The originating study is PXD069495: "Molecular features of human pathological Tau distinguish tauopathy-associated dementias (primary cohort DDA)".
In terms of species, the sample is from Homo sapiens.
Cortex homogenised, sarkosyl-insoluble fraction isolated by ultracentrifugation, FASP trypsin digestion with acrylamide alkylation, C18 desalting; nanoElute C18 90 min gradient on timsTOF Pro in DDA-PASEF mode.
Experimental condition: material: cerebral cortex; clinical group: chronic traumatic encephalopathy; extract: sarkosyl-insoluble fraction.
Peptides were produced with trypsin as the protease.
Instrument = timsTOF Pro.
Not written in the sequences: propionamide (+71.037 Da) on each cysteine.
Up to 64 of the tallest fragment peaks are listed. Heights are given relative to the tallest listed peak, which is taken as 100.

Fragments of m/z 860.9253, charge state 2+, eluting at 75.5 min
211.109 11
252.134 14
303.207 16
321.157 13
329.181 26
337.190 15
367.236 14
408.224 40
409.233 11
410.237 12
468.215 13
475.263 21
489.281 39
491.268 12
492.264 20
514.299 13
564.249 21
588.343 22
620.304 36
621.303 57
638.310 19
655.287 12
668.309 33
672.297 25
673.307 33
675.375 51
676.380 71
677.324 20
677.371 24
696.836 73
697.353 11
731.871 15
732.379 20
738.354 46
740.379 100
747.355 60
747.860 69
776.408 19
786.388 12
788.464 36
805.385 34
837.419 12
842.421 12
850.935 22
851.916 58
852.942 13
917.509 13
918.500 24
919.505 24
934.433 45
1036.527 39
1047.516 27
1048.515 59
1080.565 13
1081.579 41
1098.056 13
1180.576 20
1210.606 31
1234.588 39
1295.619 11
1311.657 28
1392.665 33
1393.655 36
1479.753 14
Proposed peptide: LNTPDGSPYTWWVGK (confidence 0.99)
Formula: C81H113N19O23
Bonds covered: 9 of 14
Species: Homo sapiens
Measured neutral mass: 1719.836 Da
Order not shown by the fragments: L1-N2, G6-S7, P8-Y9, V13-K15
Peak assignments:
- y3, 303.21
- y4, 489.28
- y5, 675.38
- y6, 776.41
- y8, 1036.53
- y10, 1180.58
- y11, 1295.62
- y12, 1392.67
- y12^2+, 696.84
- y13^2+, 747.36
- b3, 329.18
- y13-H2O^2+, 738.35
- b2-NH3, 211.11
- b4-H2O, 408.22
- prec-H2O^2+, 851.92
- y13^2+ isotope, 747.86